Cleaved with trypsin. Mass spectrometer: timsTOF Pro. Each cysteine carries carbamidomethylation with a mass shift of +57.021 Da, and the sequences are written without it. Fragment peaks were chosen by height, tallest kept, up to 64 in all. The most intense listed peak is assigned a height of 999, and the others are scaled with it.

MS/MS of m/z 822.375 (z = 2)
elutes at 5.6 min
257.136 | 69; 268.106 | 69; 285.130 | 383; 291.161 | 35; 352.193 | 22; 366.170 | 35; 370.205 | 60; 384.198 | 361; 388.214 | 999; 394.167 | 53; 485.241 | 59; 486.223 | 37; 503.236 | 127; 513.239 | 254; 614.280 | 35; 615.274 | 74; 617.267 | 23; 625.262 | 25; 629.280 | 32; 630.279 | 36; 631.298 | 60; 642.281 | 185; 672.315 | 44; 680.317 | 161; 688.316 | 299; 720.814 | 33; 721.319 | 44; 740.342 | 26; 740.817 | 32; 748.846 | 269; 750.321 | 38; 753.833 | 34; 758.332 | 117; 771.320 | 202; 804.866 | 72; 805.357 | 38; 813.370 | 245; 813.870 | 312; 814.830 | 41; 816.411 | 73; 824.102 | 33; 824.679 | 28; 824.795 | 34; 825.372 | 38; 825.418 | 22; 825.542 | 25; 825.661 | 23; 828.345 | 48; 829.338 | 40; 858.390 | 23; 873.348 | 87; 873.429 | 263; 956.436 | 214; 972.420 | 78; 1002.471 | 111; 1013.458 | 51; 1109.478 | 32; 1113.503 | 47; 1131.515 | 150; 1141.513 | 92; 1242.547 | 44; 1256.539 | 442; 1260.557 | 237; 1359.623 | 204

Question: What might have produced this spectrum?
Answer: FHVEEEGKGQDPSGK
How sure: near certain
Lower-ranked matches: none close

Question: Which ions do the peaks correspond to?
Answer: a2 = 257.14; b2 = 285.13; y3 = 291.16; int HVE = 366.17; y4-H2O = 370.21; b3 = 384.20; y4 = 388.21; a4 = 485.24; y5 = 503.24; b4 = 513.24; y6 = 631.30; b5 = 642.28; y13^2 = 680.32; y7 = 688.32; b13^2 = 720.81; b13^2+i = 721.32; b14-NH3^2 = 740.82; y14^2 = 748.85; b6 = 771.32; precursor-H2O^2 = 813.37; precursor-NH3^2 = 813.87; y8 = 816.41; b7 = 828.35; y9 = 873.43; b8 = 956.44; y10 = 1002.47; b9 = 1013.46; y11-H2O = 1113.50; y11 = 1131.52; b10 = 1141.51; y12-H2O = 1242.55; b11 = 1256.54; y12 = 1260.56; y13 = 1359.62

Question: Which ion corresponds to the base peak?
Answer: The peak at m/z 388.214 is assigned to y4, which represents the last 4 residues (PSGK), charge 1+.

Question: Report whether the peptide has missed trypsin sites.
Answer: missed=1; after K8.

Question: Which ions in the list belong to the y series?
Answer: y3, y4, y5, y6, y7, y8, y9, y10, y11, y12, y13 and y14.

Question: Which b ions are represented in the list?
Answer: b2, b3, b4, b5, b6, b7, b8, b9, b10, b11 and b13.